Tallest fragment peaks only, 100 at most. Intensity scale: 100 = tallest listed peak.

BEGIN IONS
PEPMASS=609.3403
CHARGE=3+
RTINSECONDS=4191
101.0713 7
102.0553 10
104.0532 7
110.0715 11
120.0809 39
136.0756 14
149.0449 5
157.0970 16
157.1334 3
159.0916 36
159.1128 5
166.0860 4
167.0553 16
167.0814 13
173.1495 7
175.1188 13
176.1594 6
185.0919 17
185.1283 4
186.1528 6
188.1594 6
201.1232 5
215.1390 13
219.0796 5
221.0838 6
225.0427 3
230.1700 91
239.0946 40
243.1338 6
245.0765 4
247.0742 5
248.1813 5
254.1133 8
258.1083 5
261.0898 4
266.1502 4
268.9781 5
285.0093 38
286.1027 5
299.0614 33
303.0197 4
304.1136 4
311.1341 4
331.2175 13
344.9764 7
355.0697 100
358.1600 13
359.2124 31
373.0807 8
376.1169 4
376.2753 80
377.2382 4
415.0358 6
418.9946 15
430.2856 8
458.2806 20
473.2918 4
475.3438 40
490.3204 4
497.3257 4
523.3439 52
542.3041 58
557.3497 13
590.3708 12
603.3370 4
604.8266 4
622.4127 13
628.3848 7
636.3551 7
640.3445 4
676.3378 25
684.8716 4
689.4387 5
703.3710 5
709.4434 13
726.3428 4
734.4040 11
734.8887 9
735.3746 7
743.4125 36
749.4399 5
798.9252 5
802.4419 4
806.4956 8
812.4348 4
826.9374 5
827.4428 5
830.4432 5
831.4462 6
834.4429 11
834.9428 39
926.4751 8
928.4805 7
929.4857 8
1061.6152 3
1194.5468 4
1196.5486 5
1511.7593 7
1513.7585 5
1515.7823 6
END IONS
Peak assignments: -
Ranked matches: not identified
Observed mass: 1824.999 Da

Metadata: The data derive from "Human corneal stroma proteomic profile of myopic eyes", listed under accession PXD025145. The sample was sourced from Homo sapiens. Sample conditions: run type: fraction series; material: corneal stroma tissue (surgical lenticule); clinical group: myopia; tmt channels: low myopia (3 pools) and high myopia (3 pools); fraction: fraction 5. The peptides result from digestion with trypsin. Fragmentation was carried out by HCD, with Q Exactive as the instrument.